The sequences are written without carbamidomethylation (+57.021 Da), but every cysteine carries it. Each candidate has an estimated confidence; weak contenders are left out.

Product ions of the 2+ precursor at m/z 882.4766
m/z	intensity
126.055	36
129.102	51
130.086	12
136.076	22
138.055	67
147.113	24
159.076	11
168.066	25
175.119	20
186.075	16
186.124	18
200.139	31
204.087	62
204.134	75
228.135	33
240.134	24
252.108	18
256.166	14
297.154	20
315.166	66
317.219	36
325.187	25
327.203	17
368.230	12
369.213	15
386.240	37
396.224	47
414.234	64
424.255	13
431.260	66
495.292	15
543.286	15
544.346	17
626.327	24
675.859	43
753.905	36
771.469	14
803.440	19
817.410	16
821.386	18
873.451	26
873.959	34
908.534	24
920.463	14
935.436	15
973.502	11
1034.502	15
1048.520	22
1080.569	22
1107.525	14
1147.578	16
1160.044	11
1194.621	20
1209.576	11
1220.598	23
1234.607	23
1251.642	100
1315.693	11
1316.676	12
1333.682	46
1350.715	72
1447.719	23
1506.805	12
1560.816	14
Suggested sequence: ASVGVVGNGDHNLINIGK
Confidence in the match: secure, 99%
Other candidates: none
PTMs: none
Error: +3.4 ppm
Cleavages seen: 15 of 17
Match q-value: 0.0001
Order not shown by the fragments: A1-S2, G9-D10
Peak annotations: 1251.642 is y12, 204.134 is y2, 1350.715 is y13, 431.260 is y4, 315.166 is b4, 414.234 is b5, 129.102 is y1-H2O, 396.224 is b5-H2O, 1333.682 is b14, 675.859 is y13²⁺, 386.240 is a5, 317.219 is y3, 753.905 is y15²⁺, 873.959 is precursor-NH3²⁺, 228.135 is int. NL, 200.139 is int. NL-CO, 240.134 is b3-H2O, 626.327 is y12²⁺, 908.534 is y8, 147.113 is y1, 1234.607 is y12-NH3, 1447.719 is b15, 1220.598 is b13, 1080.569 is y10, 1194.621 is y11, 297.154 is b4-H2O, 803.440 is y16²⁺, 186.124 is y2-H2O, 252.108 is int. HN, 544.346 is y5, 495.292 is b6-H2O, 1107.525 is b12, 771.469 is y7, 256.166 is int. VGV, 1560.816 is b16, 130.086 is y1-NH3, 1506.805 is y15, 159.076 is b2

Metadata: The peptides come from proteins digested with trypsin.